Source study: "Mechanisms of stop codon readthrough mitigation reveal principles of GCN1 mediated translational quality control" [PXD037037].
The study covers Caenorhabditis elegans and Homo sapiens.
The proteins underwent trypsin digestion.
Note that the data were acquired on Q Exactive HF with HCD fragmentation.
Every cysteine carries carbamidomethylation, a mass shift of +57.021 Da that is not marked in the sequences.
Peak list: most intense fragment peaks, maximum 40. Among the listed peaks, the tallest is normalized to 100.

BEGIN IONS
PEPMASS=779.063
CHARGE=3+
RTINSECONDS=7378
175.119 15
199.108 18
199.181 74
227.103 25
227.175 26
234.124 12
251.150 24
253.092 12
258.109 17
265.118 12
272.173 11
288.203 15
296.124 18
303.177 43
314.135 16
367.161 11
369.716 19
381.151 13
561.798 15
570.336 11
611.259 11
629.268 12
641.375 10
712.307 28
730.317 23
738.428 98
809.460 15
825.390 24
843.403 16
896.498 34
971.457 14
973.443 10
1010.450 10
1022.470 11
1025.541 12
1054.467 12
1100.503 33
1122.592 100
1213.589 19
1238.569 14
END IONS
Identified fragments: y1 175.119, y2 272.173, y5 570.336, y6 641.375, y7 738.428, y7^2 369.716, y8 809.460, y9 896.498, y10 1025.541, y11 1122.592, y11^2 561.798, b2 253.092, b3 381.151, b5 629.268, b6 730.317, b7 843.403, b8 971.457, b9 1100.503, b10 1213.589, b5-H2O 611.259, b6-H2O 712.307, b7-H2O 825.390, internal-PE-CO 199.108, internal-PE 227.103, internal-QE 258.109, internal-PES-H2O 296.124, internal-PES 314.135
Suggested sequence: DHQTFTIQELPESAPAGQLPR (confidence 0.99)
Calculated mass: 2334.1604 Da
Explained intensity: 70%
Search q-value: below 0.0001
From protein: DNA replication licensing factor MCM3 (mcm-3, Q9XVR7)
Position in protein: 200-220
Taxon: Caenorhabditis elegans